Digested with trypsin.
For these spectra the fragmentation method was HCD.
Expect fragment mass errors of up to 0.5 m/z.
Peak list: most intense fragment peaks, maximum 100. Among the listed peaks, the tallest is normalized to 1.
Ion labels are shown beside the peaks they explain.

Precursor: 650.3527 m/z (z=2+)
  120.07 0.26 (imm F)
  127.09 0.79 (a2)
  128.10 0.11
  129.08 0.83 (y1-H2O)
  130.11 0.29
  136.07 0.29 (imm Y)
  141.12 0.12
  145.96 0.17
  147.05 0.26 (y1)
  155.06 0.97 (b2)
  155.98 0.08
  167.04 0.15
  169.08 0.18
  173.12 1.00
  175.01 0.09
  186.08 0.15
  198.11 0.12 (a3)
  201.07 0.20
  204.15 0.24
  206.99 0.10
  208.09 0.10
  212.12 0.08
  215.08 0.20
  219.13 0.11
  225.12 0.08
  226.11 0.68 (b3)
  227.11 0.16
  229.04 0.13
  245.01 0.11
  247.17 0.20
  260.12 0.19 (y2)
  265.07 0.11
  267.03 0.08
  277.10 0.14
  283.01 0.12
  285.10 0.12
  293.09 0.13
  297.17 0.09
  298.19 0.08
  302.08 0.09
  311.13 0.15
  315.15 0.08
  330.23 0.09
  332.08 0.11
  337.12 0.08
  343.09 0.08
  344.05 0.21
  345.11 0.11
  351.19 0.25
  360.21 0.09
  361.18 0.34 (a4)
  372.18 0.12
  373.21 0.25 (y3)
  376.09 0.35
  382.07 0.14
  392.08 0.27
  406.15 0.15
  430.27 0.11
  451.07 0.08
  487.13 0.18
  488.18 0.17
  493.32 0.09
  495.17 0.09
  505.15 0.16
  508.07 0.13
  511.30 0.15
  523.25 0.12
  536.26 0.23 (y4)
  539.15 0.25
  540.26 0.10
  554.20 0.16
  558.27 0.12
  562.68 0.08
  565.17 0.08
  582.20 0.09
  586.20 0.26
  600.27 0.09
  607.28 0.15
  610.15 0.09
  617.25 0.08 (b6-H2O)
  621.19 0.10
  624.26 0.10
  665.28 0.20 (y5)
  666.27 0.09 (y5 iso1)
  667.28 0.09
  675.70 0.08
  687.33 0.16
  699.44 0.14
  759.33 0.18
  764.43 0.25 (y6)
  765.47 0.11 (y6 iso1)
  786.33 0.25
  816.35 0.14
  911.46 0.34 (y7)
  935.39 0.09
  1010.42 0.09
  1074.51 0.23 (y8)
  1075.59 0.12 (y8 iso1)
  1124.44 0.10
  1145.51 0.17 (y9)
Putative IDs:
1. GPAYFVEYLIK (prob. 99%)
Modified residues: none
Chemical formula: C65H94N12O16
Calculated monoisotopic mass: 1298.6911 Da
Cleavages seen: 9 of 10